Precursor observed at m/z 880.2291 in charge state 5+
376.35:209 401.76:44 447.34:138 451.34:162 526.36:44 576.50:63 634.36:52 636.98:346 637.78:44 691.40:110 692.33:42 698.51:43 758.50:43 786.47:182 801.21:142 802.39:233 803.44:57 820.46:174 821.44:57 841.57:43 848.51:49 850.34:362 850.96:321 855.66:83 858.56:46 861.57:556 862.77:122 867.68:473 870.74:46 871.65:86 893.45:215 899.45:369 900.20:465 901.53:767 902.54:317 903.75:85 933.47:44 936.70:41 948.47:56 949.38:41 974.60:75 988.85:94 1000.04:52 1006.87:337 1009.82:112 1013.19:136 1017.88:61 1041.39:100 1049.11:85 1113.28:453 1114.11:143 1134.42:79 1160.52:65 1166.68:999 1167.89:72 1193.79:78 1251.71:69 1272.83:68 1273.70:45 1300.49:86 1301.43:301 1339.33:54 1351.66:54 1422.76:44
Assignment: [+229.1629]-STSEPAVPPEEAEPHTEPEEQVPVEAEPQNIEDEAK[+229.1629]
Estimated confidence: strong
Alternative assignments: nothing close
Formula: C183[13C]8H296N44[15N]2O72
Matched intensity: 47%
Bond coverage: 14 of 35
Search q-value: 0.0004
Species: Homo sapiens
Measured neutral mass: 4396.109 Da
Fragment ions: 1166.68: y29^3, 901.53: b7, 899.45: y14^2, 636.98: y9^2, 850.96: y13^2, 902.54: b7 iso1, 802.39: b6, 376.35: y1, 820.46: y5, 451.34: b7^2, 447.34: y2, 1013.19: y16^2, 691.40: y4, 1300.49: b22^2, 1049.11: b18-H2O^2, 1272.83: y9, 576.50: y3, 821.44: y5 iso1, 634.36: b4, 1273.70: y9 iso1, 1422.76: y23^2, 933.47: y6, 692.33: y4 iso1

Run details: Species: Homo sapiens. Recorded for this sample: fraction: 2. The proteins had been digested by trypsin. Measured on Orbitrap Fusion Lumos (CID). Fragment masses are of low resolution, good to about 0.5 m/z.